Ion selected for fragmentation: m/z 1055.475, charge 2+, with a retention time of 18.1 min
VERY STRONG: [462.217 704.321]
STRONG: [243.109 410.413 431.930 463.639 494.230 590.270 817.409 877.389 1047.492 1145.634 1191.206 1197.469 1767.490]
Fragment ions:
462.217	y4
590.270	y5 +Q
704.321	y6 +N
817.409	y7 +I
877.389	y15++
494.230	b4
243.109	internal-NQ
Likeliest peptide: DIQHNDENNNVINQGEEK
Assignment confidence: fairly confident
Not ruled out: n/a
Formula: C84H132N28O36
Theoretical neutral mass: 2108.9359 Da
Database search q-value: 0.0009
Order taken from the database: D1-Q3, N5-V11, G15-K18

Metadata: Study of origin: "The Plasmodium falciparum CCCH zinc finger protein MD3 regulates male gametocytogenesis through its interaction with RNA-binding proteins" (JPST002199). Recorded for this sample: organism: Plasmodium falciparum. The protease here was trypsin. The method of fragmentation was HCD.